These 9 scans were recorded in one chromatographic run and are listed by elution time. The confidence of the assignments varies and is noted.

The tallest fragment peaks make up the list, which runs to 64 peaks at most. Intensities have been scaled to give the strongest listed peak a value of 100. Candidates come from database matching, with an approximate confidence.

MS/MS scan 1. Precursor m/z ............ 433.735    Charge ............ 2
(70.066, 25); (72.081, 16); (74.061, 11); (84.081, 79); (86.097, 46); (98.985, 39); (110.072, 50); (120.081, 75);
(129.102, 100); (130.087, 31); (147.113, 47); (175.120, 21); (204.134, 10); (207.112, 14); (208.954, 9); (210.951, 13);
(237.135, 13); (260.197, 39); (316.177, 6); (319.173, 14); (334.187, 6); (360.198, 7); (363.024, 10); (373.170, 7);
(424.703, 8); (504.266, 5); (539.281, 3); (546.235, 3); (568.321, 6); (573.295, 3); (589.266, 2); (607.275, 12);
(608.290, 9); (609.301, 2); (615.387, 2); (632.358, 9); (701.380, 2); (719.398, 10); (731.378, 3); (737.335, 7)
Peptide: FSKEDLK (confidence 98%)
Mods: none; Measured neutral mass: 865.455 Da
Identified fragments:
ion	m/z
y1-H2O	129.102
immonium K-NH3	84.081
immonium F	120.081
y1	147.113
immonium L/I	86.097
y2	260.197
y1-NH3	130.087
a2	207.112
b5	607.275
y6	719.398
y5	632.358
int. KED	373.170
y6++	360.198
y4	504.266
b5-H2O	589.266
y6-H2O	701.380

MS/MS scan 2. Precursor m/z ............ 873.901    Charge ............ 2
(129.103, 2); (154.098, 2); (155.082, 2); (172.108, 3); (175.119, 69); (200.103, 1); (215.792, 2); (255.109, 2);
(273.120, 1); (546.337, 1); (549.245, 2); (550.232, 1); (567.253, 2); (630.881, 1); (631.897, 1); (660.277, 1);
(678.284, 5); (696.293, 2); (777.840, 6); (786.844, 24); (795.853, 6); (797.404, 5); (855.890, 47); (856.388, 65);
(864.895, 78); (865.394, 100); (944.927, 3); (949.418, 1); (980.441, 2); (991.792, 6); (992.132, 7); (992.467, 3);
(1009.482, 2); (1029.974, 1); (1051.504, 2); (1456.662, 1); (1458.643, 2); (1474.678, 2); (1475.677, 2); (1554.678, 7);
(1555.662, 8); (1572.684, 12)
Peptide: GGFNTFRDRENYDR (confidence 60%)
Measured neutral mass: 1745.787 Da
Identified fragments:
ion	m/z
prec-NH3++	865.394
prec-H2O++	864.895
y1	175.119
b13++	786.844
b13	1572.684
b13-NH3	1555.662
b13-H2O	1554.678
b13-H2O++	777.840
y5-H2O	678.284
y4	567.253
y5	696.293
y4-H2O	549.245
b9	1051.504
y7-H2O	949.418
y2-NH3	273.120

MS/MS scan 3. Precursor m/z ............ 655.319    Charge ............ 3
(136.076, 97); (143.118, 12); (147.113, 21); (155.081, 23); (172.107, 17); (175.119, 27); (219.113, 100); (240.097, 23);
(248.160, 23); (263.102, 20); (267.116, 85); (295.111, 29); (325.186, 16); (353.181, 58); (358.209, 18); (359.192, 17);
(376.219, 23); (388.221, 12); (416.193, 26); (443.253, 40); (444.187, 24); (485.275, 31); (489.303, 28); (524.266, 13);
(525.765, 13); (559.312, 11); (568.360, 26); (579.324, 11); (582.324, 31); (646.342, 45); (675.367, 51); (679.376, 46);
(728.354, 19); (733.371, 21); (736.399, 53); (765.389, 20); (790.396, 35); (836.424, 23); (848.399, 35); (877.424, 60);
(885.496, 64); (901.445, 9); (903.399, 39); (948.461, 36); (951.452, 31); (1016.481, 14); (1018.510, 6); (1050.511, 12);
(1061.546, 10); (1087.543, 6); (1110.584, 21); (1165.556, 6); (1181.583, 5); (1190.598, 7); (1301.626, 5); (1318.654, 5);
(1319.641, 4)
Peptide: YMLTHQELASDGEIQTK (confidence 99%)
Mods: none; Protein: Kinesin-like protein KIF23 (Kif23, E9Q5G3); Measured neutral mass: 1962.935 Da
Identified fragments:
ion	m/z
immonium Y	136.076
a2	267.116
y8	877.424
y6	675.367
b7	903.399
y9	948.461
y7	790.396
b2	295.111
y4	489.303
y2	248.160
y3	376.219
y1	147.113
y13++	728.354
y3-H2O	358.209
y3-NH3	359.192
b8	1016.481
y10	1061.546
y11	1190.598
y12	1318.654
y12-NH3	1301.626
Looks chimeric with: QAGGFLGPPPPSGK (2+), giving y4 388.221, y5 485.275, y6 582.324, y7 679.376, y8 736.399

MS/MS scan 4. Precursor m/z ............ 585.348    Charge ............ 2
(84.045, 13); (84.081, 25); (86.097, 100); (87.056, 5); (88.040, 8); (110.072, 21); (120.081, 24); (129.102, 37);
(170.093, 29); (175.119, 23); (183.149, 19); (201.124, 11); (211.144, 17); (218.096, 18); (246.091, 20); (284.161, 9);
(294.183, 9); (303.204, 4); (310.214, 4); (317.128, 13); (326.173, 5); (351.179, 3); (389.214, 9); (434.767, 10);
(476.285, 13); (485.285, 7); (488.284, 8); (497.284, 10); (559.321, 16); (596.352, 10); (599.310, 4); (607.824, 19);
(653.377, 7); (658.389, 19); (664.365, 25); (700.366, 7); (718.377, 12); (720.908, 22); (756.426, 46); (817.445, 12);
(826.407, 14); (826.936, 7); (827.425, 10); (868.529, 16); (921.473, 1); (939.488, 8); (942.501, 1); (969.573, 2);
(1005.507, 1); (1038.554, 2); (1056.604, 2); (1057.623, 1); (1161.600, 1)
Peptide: LSTPLVAVGNAK (confidence 99%)
Mods: none; Protein: CLIP-associating protein 2 (Clasp2, Q8BRT1); Measured neutral mass: 1168.681 Da
Identified fragments:
ion	m/z
immonium L/I	86.097
y1-H2O	129.102
immonium K-NH3	84.081
y7	658.389
y9	868.529
y6	559.321
y10-H2O++	476.285
b2	201.124
y9++	434.767
b3-H2O	284.161
y4	389.214
y5	488.284
y10++	485.285
immonium N	87.056
int. PLV	310.214
y10	969.573
y11	1056.604

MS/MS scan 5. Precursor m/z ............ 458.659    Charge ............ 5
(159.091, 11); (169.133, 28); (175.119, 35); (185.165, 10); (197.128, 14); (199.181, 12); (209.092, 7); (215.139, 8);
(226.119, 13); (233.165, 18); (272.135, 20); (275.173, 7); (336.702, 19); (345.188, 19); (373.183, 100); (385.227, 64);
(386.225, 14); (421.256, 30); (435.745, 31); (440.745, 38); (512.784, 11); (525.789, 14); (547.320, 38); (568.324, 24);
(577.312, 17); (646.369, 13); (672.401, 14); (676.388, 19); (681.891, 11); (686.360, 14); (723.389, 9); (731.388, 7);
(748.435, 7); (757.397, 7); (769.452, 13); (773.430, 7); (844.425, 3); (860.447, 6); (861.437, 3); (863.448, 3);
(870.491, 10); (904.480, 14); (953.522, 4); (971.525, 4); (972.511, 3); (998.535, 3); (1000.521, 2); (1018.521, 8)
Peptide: AGPPVPASHIAPTPVQPPMIRR (confidence 90%)
Mods: none; Protein: AT-rich interactive domain-containing protein 1A (Arid1a, A2BH40); Measured neutral mass: 2288.259 Da
Identified fragments:
ion	m/z
y6++	385.227
y9++	547.320
y7-NH3++	440.745
y1	175.119
y5++	336.702
int. PASHIA	577.312
y5	672.401
b3	226.119
y6	769.452
y11++	646.369
y12++	681.891
b20-NH3++	971.525
b11	998.535

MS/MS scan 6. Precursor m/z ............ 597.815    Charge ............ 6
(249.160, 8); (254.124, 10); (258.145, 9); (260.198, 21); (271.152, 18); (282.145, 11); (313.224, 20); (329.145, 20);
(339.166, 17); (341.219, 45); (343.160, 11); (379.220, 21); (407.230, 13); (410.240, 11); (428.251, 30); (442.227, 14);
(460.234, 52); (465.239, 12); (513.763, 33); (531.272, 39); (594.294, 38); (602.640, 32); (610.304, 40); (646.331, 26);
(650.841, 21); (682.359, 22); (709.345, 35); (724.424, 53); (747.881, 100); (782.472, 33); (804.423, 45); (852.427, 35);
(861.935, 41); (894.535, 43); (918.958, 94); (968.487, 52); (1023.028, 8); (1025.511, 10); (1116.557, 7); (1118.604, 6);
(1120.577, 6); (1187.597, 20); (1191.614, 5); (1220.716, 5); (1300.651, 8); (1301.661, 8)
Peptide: NRPGNALEKEVESIGAHLNAYSTREHTAYLIK (confidence 60%)
Measured neutral mass: 3580.846 Da
Identified fragments:
ion	m/z
b6	610.304
b8	852.427
y18+++	682.359
y11-H2O++	650.841
y2	260.198
y21++	1187.597
b2	271.152
b2-NH3	254.124
y23++	1301.661
y18++	1023.028
b11-NH3	1191.614

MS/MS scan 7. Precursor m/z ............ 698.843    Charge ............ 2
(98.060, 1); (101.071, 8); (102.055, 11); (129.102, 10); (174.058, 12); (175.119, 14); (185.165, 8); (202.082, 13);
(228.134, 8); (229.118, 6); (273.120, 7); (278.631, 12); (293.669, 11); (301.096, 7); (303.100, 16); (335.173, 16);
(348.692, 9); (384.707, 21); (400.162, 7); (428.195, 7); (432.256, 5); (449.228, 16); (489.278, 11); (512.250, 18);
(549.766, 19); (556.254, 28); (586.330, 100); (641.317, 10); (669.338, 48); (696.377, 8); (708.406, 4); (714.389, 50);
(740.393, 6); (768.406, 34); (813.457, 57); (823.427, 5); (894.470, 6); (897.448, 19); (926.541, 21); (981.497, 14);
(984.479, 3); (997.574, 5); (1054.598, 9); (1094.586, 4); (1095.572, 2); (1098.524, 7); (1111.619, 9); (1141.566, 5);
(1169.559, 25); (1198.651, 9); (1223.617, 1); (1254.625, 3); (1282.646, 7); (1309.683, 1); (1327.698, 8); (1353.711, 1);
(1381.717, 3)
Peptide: [+42.0106]-MELSADYLREK (confidence 90%)
Mods: acetylation on the N-terminus; Protein: BolA-like protein 2 (Bola2, Q8BGS2); Measured neutral mass: 1395.671 Da
Identified fragments:
ion	m/z
b2	303.100
y8	981.497
b1	174.058
immonium E	102.055
y1-H2O	129.102
y7	894.470
y3	432.256
y6	823.427
y9	1094.586
y5	708.406
y10	1223.617

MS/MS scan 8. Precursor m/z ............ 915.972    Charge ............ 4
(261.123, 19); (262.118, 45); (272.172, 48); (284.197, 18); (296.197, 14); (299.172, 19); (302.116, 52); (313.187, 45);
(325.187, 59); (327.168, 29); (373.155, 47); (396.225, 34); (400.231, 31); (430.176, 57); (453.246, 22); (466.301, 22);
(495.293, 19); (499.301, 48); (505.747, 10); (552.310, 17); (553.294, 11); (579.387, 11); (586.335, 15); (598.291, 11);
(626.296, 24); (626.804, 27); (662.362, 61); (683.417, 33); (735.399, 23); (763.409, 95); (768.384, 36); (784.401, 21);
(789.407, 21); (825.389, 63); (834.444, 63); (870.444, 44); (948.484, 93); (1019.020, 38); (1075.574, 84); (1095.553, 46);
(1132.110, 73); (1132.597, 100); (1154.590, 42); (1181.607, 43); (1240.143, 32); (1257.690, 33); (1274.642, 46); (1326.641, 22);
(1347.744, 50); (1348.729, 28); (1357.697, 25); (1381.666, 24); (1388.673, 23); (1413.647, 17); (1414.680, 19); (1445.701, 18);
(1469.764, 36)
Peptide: REIHLNGCSLEMLSRPSLLITDSFNATYVQPR (confidence 99%)
Mods: none; Protein: Cleavage and polyadenylation specificity factor subunit 2 (Cpsf2, O35218); Measured neutral mass: 3659.859 Da
Identified fragments:
ion	m/z
b6	763.409
y8	948.484
b19++	1075.574
b20++	1132.110
y7	834.444
y5	662.362
b5++	325.187
y2	272.172
y4	499.301
b23-H2O++	1274.642
y9	1095.553
int. FN	262.118
b15++	870.444
b18++	1019.020
b22++	1240.143
y3	400.231
b11++	626.804
b9++	505.747

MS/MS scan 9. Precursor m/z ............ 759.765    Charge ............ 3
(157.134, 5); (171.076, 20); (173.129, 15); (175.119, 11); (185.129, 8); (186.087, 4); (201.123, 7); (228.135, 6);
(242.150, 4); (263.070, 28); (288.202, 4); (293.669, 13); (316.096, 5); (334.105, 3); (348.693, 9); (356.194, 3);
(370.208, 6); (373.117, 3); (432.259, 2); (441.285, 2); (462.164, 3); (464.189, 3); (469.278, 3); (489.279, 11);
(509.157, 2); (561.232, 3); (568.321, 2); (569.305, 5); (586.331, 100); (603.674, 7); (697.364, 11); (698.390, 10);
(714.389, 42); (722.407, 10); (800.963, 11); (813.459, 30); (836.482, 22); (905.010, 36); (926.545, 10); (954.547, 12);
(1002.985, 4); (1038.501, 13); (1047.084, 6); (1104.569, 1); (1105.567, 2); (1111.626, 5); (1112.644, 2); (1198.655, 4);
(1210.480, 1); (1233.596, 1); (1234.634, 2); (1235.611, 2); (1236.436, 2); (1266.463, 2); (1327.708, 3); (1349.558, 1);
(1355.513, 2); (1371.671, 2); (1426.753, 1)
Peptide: LAGQVHAVQALVQLFLERER (confidence 90%)
Mods: none; Protein: Wings apart-like protein homolog (Wapl, Q65Z40); Measured neutral mass: 2276.273 Da
Identified fragments:
ion	m/z
y9-H2O++	586.331
y15++	905.010
y14++	836.482
y16++	954.547
y1	175.119
y13++	800.963
y18+++	698.390
b2	185.129
y18++	1047.084
int. QV	228.135
b4	370.208
a2	157.134
b3	242.150
int. GQ	186.087
int. AGQV	356.194
b5	469.278
a5	441.285

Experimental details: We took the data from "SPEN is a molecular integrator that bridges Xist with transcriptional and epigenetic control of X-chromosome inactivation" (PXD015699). organism=Mus musculus. Sample details: material: nuclear extract; extract: GFP-trap immunoprecipitate. Digestion of the proteins employed trypsin. Setup: Q Exactive HF-X, HCD.